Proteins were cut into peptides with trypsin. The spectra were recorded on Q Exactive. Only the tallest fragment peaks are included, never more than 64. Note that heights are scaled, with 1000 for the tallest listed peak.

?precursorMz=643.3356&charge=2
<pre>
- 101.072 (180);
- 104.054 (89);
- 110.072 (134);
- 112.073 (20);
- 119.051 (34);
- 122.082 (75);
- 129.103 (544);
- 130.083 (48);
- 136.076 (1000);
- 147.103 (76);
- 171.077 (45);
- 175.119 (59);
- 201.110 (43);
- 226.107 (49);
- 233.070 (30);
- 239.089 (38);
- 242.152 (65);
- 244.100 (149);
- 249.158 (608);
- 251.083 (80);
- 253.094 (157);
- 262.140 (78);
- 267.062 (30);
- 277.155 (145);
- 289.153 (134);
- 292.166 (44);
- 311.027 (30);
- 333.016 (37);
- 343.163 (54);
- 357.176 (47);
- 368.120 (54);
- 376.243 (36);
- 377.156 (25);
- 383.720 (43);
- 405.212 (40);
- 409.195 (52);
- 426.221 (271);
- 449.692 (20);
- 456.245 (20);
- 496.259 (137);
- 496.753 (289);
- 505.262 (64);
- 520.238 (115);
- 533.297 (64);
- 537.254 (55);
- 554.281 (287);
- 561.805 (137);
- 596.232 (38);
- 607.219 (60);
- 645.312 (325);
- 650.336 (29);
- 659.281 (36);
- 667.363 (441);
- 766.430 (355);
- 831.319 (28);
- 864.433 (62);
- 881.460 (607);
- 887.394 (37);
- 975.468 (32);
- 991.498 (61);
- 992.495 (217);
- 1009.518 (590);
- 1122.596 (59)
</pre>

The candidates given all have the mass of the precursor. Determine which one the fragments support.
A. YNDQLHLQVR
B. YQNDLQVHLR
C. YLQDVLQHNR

Option C.

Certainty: 99%
Labelled peaks:
101.072  Imm-Q
110.072  Imm-H
136.076  Imm-Y
175.119  y1
242.152  LQ internal
249.158  a2
277.155  b2
343.163  QDV internal
357.176  LQD internal
383.720  y6^2
405.212  b3
409.195  y3-NH3
426.221  y3
456.245  LQDV internal
496.259  y8-H2O^2
496.753  y8-NH3^2
505.262  y8^2
520.238  b4
537.254  y4-NH3
554.281  y4
561.805  y9^2
650.336  y5-NH3
667.363  y5
766.430  y6
864.433  y7-NH3
881.460  y7
991.498  y8-H2O
992.495  y8-NH3
1009.518  y8
1122.596  y9